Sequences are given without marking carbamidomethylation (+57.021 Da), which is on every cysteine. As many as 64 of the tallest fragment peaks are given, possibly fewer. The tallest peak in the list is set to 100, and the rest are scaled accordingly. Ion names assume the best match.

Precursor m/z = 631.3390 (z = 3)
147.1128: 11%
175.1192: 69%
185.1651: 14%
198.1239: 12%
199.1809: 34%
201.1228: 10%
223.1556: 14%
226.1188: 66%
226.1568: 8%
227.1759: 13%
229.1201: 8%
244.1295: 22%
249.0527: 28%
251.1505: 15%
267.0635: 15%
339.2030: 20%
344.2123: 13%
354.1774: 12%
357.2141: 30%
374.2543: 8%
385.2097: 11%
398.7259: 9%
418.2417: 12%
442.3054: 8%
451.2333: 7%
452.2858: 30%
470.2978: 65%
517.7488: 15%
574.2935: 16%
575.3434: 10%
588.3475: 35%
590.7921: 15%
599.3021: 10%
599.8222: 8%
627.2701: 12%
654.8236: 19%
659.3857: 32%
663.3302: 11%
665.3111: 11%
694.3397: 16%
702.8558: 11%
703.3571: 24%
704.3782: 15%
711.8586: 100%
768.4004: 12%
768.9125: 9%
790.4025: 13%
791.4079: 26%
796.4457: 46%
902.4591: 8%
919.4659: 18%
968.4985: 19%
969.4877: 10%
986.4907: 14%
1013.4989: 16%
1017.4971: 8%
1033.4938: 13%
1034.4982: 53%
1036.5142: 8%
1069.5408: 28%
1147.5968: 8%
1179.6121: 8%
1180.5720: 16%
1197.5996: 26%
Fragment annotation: 175.1192 y1 +R | 418.2417 y3 +KD | 588.3475 y5 +GI | 659.3857 y6 +A | 796.4457 y7 +H | 398.7259 y7++ | 968.4985 y9 +GD | 1069.5408 y10 +T | 1197.5996 y11 +Q | 599.3021 y11++ | 663.3302 y12++ +Q | 711.8586 y13++ +P | 768.4004 y14++ +L | 229.1201 b2 +LD | 357.2141 b3 +K | 470.2978 b4 +L | 1180.5720 y11-NH3 | 590.7921 y11-NH3++ | 654.8236 y12-NH3++ | 702.8558 y13-H2O++ | 339.2030 b3-H2O | 452.2858 b4-H2O | 201.1228 a2 | 442.3054 a4 | 198.1239 int. PQ-CO | 226.1188 int. PQ | 244.1295 int. DK | 354.1774 int. PQQ | 627.2701 int. PQQTGD
Plausible peptides: {"LDKLPQQTGDHAGIKDR": "high"}
Modifications: none
Calculated mass: 1890.9912 Da
Mass error: +2.1 ppm
Cleavages seen: 12 of 16
Protein's organism: Homo sapiens
Measured neutral mass: 1890.995 Da
Order taken from the database: L1-D2, G9-D10, G13-I14, K15-D16

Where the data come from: Sampled organism(s): Homo sapiens. Experimental condition: material: colon mucosa biopsy (sigmoid); clinical group: ulcerative colitis (non-inflamed tissue); method: nanoLC C18, Q Exactive Plus, positive DDA, label-free. Fragmentation technique: HCD.